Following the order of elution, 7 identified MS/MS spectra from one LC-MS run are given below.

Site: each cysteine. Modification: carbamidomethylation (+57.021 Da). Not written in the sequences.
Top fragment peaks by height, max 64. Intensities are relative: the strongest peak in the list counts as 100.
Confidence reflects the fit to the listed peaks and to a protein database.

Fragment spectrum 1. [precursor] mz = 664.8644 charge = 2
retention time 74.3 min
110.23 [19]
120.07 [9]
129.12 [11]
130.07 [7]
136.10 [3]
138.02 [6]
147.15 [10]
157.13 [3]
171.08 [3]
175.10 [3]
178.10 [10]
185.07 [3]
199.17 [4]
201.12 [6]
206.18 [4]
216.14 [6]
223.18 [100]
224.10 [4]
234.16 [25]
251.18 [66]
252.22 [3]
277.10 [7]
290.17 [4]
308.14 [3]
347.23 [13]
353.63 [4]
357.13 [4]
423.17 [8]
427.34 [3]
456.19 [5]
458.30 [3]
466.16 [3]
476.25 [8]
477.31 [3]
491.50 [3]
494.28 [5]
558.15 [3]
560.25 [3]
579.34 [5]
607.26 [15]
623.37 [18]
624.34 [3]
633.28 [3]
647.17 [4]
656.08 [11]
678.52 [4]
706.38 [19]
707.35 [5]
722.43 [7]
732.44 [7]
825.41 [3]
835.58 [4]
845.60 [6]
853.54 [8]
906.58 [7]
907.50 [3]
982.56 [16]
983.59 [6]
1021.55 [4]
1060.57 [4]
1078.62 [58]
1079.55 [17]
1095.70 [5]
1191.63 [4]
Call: HIGDALVFELSK
Est. probability: 0.99
Alternative assignments: none
Monoisotopic mass: 1327.7136 Da | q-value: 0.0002 | Precursor neutral mass: 1327.714 Da
Assignments:
110.23 [19] ?
120.07 [9] imm(F)
129.12 [11] y(1)-H2O
130.07 [7] ?
136.10 [3] ?
138.02 [6] ?
147.15 [10] y(1)
157.13 [3] ?
171.08 [3] ?
175.10 [3] ?
178.10 [10] ?
185.07 [3] ?
199.17 [4] ?
201.12 [6] ?
206.18 [4] ?
216.14 [6] y(2)-H2O
223.18 [100] a(2)
224.10 [4] ?
234.16 [25] y(2)
251.18 [66] b(2)
252.22 [3] ?
277.10 [7] ?
290.17 [4] b(3)-H2O
308.14 [3] b(3)
347.23 [13] y(3)
353.63 [4] ?
357.13 [4] ?
423.17 [8] b(4)
427.34 [3] ?
456.19 [5] ?
458.30 [3] y(4)-H2O
466.16 [3] ?
476.25 [8] y(4) or b(5)-H2O
477.31 [3] ?
491.50 [3] ?
494.28 [5] b(5)
558.15 [3] ?
560.25 [3] ?
579.34 [5] a(6)
607.26 [15] b(6)
623.37 [18] y(5)
624.34 [3] y(5) isotope
633.28 [3] ?
647.17 [4] ?
656.08 [11] parent-H2O(2+)
678.52 [4] ?
706.38 [19] b(7)
707.35 [5] b(7) isotope
722.43 [7] y(6)
732.44 [7] ?
825.41 [3] ?
835.58 [4] ?
845.60 [6] ?
853.54 [8] b(8)
906.58 [7] y(8)
907.50 [3] y(8) isotope
982.56 [16] b(9)
983.59 [6] b(9) isotope
1021.55 [4] y(9)
1060.57 [4] y(10)-H2O
1078.62 [58] y(10)
1079.55 [17] y(10) isotope
1095.70 [5] b(10)
1191.63 [4] y(11)

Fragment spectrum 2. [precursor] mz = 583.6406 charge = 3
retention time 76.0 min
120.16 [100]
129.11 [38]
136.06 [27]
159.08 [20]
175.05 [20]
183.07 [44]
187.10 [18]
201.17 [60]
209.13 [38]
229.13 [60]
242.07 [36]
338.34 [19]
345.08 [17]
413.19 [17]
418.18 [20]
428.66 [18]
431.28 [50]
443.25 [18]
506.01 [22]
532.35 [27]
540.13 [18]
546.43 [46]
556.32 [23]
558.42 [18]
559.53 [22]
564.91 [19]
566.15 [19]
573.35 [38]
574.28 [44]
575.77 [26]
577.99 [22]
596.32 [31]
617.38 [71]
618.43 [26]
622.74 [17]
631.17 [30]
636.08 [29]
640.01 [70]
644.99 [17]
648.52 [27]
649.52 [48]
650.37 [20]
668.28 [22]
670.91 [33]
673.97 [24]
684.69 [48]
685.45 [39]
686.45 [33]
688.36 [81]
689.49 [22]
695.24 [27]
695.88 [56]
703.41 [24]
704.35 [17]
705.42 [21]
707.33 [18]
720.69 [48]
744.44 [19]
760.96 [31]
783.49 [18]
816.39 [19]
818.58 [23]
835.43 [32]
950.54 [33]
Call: LDLQESLDFAADGKVK
Est. probability: 0.99
Alternative assignments: none
Monoisotopic mass: 1747.8992 Da | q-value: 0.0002 | Precursor neutral mass: 1747.900 Da
Assignments:
120.16 [100] imm(F)
129.11 [38] y(1)-H2O
136.06 [27] ?
159.08 [20] ?
175.05 [20] ?
183.07 [44] ?
187.10 [18] ?
201.17 [60] a(2)
209.13 [38] ?
229.13 [60] b(2)
242.07 [36] ?
338.34 [19] ?
345.08 [17] ?
413.19 [17] ?
418.18 [20] y(8)(2+)
428.66 [18] ?
431.28 [50] y(4)
443.25 [18] ?
506.01 [22] ?
532.35 [27] y(10)(2+)
540.13 [18] ?
546.43 [46] y(5)
556.32 [23] ?
558.42 [18] ?
559.53 [22] ?
564.91 [19] ?
566.15 [19] ?
573.35 [38] ?
574.28 [44] ?
575.77 [26] y(11)(2+)
577.99 [22] parent-H2O(3+)
596.32 [31] ?
617.38 [71] y(6)
618.43 [26] y(6) isotope
622.74 [17] ?
631.17 [30] ?
636.08 [29] ?
640.01 [70] ?
644.99 [17] ?
648.52 [27] ?
649.52 [48] ?
650.37 [20] ?
668.28 [22] b(6)-H2O
670.91 [33] ?
673.97 [24] ?
684.69 [48] ?
685.45 [39] ?
686.45 [33] ?
688.36 [81] y(7) or b(13)(2+)
689.49 [22] ?
695.24 [27] ?
695.88 [56] ?
703.41 [24] ?
704.35 [17] ?
705.42 [21] ?
707.33 [18] ?
720.69 [48] ?
744.44 [19] ?
760.96 [31] y(14)(2+)
783.49 [18] ?
816.39 [19] ?
818.58 [23] y(15)(2+)
835.43 [32] y(8)
950.54 [33] y(9)

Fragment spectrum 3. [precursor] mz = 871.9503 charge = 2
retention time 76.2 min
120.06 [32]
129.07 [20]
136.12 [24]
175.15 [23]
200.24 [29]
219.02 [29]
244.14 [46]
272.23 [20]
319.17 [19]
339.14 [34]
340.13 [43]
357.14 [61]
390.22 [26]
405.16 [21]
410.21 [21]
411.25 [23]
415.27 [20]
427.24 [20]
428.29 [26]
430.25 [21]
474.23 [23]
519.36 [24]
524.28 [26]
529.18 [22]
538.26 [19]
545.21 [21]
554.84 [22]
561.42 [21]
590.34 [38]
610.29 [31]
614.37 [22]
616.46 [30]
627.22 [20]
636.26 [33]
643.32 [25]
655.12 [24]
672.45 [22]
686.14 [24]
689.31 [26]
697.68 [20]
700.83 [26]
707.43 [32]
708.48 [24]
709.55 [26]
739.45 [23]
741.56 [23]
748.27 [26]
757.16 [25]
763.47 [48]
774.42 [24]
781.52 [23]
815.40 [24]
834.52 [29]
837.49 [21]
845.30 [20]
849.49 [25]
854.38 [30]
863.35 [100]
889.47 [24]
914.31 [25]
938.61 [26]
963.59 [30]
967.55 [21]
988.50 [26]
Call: QDLAQAQVDALAEAATK
Est. probability: 0.99
Alternative assignments: none
Monoisotopic mass: 1741.8846 Da | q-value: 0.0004 | Precursor neutral mass: 1741.886 Da
Assignments:
120.06 [32] ?
129.07 [20] y(1)-H2O
136.12 [24] ?
175.15 [23] ?
200.24 [29] ?
219.02 [29] ?
244.14 [46] b(2)
272.23 [20] ?
319.17 [19] y(3)
339.14 [34] b(3)-H2O
340.13 [43] b(3)-NH3
357.14 [61] b(3)
390.22 [26] y(4)
405.16 [21] ?
410.21 [21] b(4)-H2O
411.25 [23] b(4)-NH3
415.27 [20] ?
427.24 [20] ?
428.29 [26] b(4)
430.25 [21] ?
474.23 [23] ?
519.36 [24] y(5)
524.28 [26] ?
529.18 [22] ?
538.26 [19] b(5)-H2O
545.21 [21] ?
554.84 [22] ?
561.42 [21] ?
590.34 [38] y(6)
610.29 [31] b(6)-NH3
614.37 [22] ?
616.46 [30] ?
627.22 [20] b(6)
636.26 [33] ?
643.32 [25] ?
655.12 [24] ?
672.45 [22] ?
686.14 [24] ?
689.31 [26] ?
697.68 [20] ?
700.83 [26] ?
707.43 [32] ?
708.48 [24] ?
709.55 [26] ?
739.45 [23] ?
741.56 [23] ?
748.27 [26] ?
757.16 [25] ?
763.47 [48] ?
774.42 [24] y(8)
781.52 [23] ?
815.40 [24] ?
834.52 [29] ?
837.49 [21] ?
845.30 [20] ?
849.49 [25] ?
854.38 [30] b(8)
863.35 [100] parent-H2O(2+)
889.47 [24] y(9)
914.31 [25] ?
938.61 [26] ?
963.59 [30] ?
967.55 [21] ?
988.50 [26] y(10)

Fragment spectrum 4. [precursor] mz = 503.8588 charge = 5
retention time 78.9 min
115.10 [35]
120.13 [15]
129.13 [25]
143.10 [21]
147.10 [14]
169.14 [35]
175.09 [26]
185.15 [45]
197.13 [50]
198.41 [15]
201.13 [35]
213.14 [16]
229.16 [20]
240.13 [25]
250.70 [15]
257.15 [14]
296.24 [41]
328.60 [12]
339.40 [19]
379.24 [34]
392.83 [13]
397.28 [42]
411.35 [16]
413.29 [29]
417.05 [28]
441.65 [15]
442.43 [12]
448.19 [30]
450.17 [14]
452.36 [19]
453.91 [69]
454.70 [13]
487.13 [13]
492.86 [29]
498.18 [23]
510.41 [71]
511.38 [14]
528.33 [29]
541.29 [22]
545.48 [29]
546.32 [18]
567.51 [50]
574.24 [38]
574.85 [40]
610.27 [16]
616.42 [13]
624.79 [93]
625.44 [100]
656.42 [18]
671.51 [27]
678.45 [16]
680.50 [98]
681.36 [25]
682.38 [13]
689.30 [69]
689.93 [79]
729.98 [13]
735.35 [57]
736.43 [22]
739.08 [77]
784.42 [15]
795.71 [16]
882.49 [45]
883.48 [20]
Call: AAPVVTMQQLVETGAHFGHQTHR
Est. probability: 0.99
Alternative assignments: none
Monoisotopic mass: 2514.2550 Da | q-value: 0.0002 | Precursor neutral mass: 2514.258 Da
Assignments:
115.10 [35] a(2)
120.13 [15] imm(F)
129.13 [25] ?
143.10 [21] b(2)
147.10 [14] ?
169.14 [35] ?
175.09 [26] y(1)
185.15 [45] ?
197.13 [50] ?
198.41 [15] ?
201.13 [35] ?
213.14 [16] ?
229.16 [20] ?
240.13 [25] b(3)
250.70 [15] ?
257.15 [14] ?
296.24 [41] ?
328.60 [12] ?
339.40 [19] b(4)
379.24 [34] ?
392.83 [13] ?
397.28 [42] ?
411.35 [16] ?
413.29 [29] y(3)
417.05 [28] ?
441.65 [15] ?
442.43 [12] ?
448.19 [30] ?
450.17 [14] ?
452.36 [19] ?
453.91 [69] ?
454.70 [13] ?
487.13 [13] ?
492.86 [29] ?
498.18 [23] ?
510.41 [71] y(8)(2+)
511.38 [14] ?
528.33 [29] ?
541.29 [22] y(4)
545.48 [29] ?
546.32 [18] ?
567.51 [50] ?
574.24 [38] ?
574.85 [40] ?
610.27 [16] ?
616.42 [13] ?
624.79 [93] y(11)(2+)
625.44 [100] ?
656.42 [18] ?
671.51 [27] ?
678.45 [16] y(5)
680.50 [98] ?
681.36 [25] ?
682.38 [13] ?
689.30 [69] y(12)(2+)
689.93 [79] ?
729.98 [13] ?
735.35 [57] y(6)
736.43 [22] y(6) isotope
739.08 [77] y(13)(2+)
784.42 [15] ?
795.71 [16] y(14)(2+)
882.49 [45] y(7)
883.48 [20] y(7) isotope

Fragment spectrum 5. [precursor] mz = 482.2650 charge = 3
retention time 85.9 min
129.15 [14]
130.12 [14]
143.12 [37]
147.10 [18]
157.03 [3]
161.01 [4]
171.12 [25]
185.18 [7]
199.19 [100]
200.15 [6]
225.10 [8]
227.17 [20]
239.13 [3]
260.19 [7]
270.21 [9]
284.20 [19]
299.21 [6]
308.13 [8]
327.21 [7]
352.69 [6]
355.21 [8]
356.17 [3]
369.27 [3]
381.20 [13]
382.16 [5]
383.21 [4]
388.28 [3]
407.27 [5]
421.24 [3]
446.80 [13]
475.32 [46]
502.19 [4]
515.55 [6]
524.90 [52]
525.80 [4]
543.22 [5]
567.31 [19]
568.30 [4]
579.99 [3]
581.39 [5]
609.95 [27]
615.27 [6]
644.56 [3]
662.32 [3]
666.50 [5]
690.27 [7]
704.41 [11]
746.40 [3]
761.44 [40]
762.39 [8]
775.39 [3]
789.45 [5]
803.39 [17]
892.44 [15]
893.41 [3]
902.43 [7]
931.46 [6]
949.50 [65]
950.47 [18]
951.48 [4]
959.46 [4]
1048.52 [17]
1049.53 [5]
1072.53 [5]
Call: LLGLVGMGHCFLK
Est. probability: 0.99
Alternative assignments: none
Monoisotopic mass: 1443.7730 Da | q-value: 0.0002 | Precursor neutral mass: 1443.773 Da
Assignments:
129.15 [14] y(1)-H2O
130.12 [14] ?
143.12 [37] ?
147.10 [18] y(1)
157.03 [3] ?
161.01 [4] ?
171.12 [25] ?
185.18 [7] ?
199.19 [100] a(2)
200.15 [6] ?
225.10 [8] ?
227.17 [20] b(2)
239.13 [3] ?
260.19 [7] y(2)
270.21 [9] ?
284.20 [19] b(3)
299.21 [6] ?
308.13 [8] ?
327.21 [7] ?
352.69 [6] y(5)(2+)
355.21 [8] ?
356.17 [3] ?
369.27 [3] a(4)
381.20 [13] y(6)(2+)
382.16 [5] ?
383.21 [4] ?
388.28 [3] ?
407.27 [5] y(3)
421.24 [3] ?
446.80 [13] y(7)(2+)
475.32 [46] y(8)(2+)
502.19 [4] ?
515.55 [6] ?
524.90 [52] y(9)(2+)
525.80 [4] ?
543.22 [5] ?
567.31 [19] y(4)
568.30 [4] y(4) isotope
579.99 [3] ?
581.39 [5] y(10)(2+)
609.95 [27] y(11)(2+)
615.27 [6] ?
644.56 [3] ?
662.32 [3] ?
666.50 [5] ?
690.27 [7] ?
704.41 [11] y(5)
746.40 [3] ?
761.44 [40] y(6)
762.39 [8] y(6) isotope
775.39 [3] ?
789.45 [5] ?
803.39 [17] ?
892.44 [15] y(7)
893.41 [3] y(7) isotope
902.43 [7] ?
931.46 [6] ?
949.50 [65] y(8)
950.47 [18] y(8) isotope
951.48 [4] ?
959.46 [4] ?
1048.52 [17] y(9)
1049.53 [5] y(9) isotope
1072.53 [5] ?

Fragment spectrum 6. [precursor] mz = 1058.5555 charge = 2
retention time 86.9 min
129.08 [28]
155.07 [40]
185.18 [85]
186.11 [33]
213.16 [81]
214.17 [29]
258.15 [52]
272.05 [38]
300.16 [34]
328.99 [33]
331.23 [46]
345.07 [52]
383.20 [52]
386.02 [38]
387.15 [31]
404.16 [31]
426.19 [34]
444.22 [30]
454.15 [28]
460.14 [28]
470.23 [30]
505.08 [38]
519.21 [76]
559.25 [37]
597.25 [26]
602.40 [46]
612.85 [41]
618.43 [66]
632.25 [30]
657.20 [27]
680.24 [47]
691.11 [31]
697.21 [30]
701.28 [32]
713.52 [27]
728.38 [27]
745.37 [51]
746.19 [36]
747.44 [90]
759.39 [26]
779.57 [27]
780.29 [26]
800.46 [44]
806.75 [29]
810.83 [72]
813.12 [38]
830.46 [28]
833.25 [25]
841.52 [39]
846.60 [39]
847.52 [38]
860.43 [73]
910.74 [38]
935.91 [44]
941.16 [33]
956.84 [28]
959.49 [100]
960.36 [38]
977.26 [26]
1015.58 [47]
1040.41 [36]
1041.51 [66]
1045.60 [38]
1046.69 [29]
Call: IVSTSQEVDVVVLEVDQEK
Est. probability: 0.99
Alternative assignments: none
Monoisotopic mass: 2115.0947 Da | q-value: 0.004 | Precursor neutral mass: 2115.096 Da
Assignments:
129.08 [28] y(1)-H2O
155.07 [40] ?
185.18 [85] a(2)
186.11 [33] ?
213.16 [81] b(2)
214.17 [29] ?
258.15 [52] ?
272.05 [38] ?
300.16 [34] b(3)
328.99 [33] ?
331.23 [46] ?
345.07 [52] ?
383.20 [52] b(4)-H2O
386.02 [38] ?
387.15 [31] ?
404.16 [31] y(3)
426.19 [34] ?
444.22 [30] ?
454.15 [28] ?
460.14 [28] ?
470.23 [30] b(5)-H2O
505.08 [38] ?
519.21 [76] y(4)
559.25 [37] ?
597.25 [26] ?
602.40 [46] ?
612.85 [41] ?
618.43 [66] y(5)
632.25 [30] ?
657.20 [27] ?
680.24 [47] ?
691.11 [31] ?
697.21 [30] ?
701.28 [32] ?
713.52 [27] ?
728.38 [27] b(7)-NH3
745.37 [51] b(7)
746.19 [36] ?
747.44 [90] y(6)
759.39 [26] ?
779.57 [27] ?
780.29 [26] ?
800.46 [44] ?
806.75 [29] ?
810.83 [72] ?
813.12 [38] ?
830.46 [28] ?
833.25 [25] ?
841.52 [39] ?
846.60 [39] ?
847.52 [38] ?
860.43 [73] y(7)
910.74 [38] ?
935.91 [44] ?
941.16 [33] ?
956.84 [28] ?
959.49 [100] y(8) or b(9)
960.36 [38] ?
977.26 [26] ?
1015.58 [47] ?
1040.41 [36] ?
1041.51 [66] ?
1045.60 [38] ?
1046.69 [29] ?

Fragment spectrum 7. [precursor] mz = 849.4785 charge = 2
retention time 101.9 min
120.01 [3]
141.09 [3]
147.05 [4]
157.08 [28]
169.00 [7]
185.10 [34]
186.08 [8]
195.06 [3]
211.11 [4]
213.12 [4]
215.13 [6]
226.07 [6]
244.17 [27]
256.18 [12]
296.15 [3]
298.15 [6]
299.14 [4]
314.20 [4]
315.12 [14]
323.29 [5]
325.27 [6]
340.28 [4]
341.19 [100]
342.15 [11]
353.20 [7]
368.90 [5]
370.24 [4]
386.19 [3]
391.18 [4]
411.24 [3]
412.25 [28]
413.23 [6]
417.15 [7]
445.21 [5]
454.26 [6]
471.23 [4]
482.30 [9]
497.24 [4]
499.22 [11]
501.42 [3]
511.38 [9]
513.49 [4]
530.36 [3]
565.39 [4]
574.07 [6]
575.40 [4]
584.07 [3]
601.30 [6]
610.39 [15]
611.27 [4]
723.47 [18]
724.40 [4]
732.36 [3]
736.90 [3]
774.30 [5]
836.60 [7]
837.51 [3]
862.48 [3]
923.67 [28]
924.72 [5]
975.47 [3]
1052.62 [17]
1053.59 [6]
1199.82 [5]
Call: ALANEFESLIVVAPPK
Est. probability: 0.99
Alternative assignments: none
Monoisotopic mass: 1696.9400 Da | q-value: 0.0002 | Precursor neutral mass: 1696.942 Da
Assignments:
120.01 [3] imm(F)
141.09 [3] ?
147.05 [4] y(1)
157.08 [28] a(2)
169.00 [7] ?
185.10 [34] b(2)
186.08 [8] ?
195.06 [3] ?
211.11 [4] ?
213.12 [4] ?
215.13 [6] ?
226.07 [6] y(2)-H2O
244.17 [27] y(2)
256.18 [12] b(3)
296.15 [3] ?
298.15 [6] ?
299.14 [4] ?
314.20 [4] ?
315.12 [14] ?
323.29 [5] y(3)-H2O
325.27 [6] ?
340.28 [4] ?
341.19 [100] y(3)
342.15 [11] ?
353.20 [7] b(4)-NH3
368.90 [5] ?
370.24 [4] b(4)
386.19 [3] ?
391.18 [4] ?
411.24 [3] ?
412.25 [28] y(4)
413.23 [6] y(4) isotope
417.15 [7] ?
445.21 [5] ?
454.26 [6] ?
471.23 [4] a(5)
482.30 [9] b(5)-NH3
497.24 [4] ?
499.22 [11] b(5)
501.42 [3] ?
511.38 [9] y(5)
513.49 [4] ?
530.36 [3] ?
565.39 [4] ?
574.07 [6] ?
575.40 [4] ?
584.07 [3] ?
601.30 [6] ?
610.39 [15] y(6)
611.27 [4] y(6) isotope
723.47 [18] y(7)
724.40 [4] y(7) isotope
732.36 [3] ?
736.90 [3] ?
774.30 [5] ?
836.60 [7] y(8)
837.51 [3] y(8) isotope
862.48 [3] b(8)
923.67 [28] y(9)
924.72 [5] y(9) isotope
975.47 [3] b(9)
1052.62 [17] y(10)
1053.59 [6] y(10) isotope
1199.82 [5] y(11)

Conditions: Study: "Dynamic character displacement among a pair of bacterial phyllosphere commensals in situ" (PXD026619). Species listed for the study: Rhizobium sp. Leaf68 and Sphingomonas sp. Leaf257. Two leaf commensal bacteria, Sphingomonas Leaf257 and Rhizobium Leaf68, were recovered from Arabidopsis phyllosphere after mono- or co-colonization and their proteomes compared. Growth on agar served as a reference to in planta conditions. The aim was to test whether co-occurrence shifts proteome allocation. The digesting enzyme was trypsin. These are HCD spectra acquired on Orbitrap Fusion. Fragment m/z values are accurate only to about 0.5.